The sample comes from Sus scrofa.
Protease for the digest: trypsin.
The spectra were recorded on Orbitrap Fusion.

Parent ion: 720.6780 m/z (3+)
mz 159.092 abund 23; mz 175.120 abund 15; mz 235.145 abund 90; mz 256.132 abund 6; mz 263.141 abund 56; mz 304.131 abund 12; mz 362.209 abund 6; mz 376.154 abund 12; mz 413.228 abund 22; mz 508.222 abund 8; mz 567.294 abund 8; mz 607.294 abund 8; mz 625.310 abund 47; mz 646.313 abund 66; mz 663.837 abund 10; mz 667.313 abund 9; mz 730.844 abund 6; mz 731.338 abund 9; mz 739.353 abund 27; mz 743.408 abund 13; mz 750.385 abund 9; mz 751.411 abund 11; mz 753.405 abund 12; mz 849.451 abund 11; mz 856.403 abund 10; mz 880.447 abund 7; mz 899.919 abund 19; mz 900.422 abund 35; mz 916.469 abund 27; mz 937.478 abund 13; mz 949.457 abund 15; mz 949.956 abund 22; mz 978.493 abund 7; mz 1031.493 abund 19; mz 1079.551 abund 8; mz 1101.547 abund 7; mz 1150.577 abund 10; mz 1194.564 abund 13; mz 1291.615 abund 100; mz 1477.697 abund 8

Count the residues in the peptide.
17 residues.

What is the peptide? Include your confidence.
VYVSSFWPYDYKPDTHR (confident, 99%)

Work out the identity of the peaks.
  175.120 y1
  413.228 y3
  625.310 y5
  753.405 y6
  916.469 y7
  1031.493 y8
  1194.564 y9
  1291.615 y10
  646.313 y10++
  1477.697 y11
  739.353 y11++
  856.403 y13++
  899.919 y14++
  949.457 y15++
  263.141 b2
  362.209 b3
  607.294 y5-H2O
  730.844 y11-NH3++
  235.145 a2
  376.154 internal PYD
  508.222 internal SSFW
  667.313 internal PYDYK
  159.092 imm. W
  900.422 y14++ 13C
  949.956 y15++ 13C

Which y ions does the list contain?
y1, y3, y5, y6, y7, y8, y9, y10, y11, y13, y14 and y15.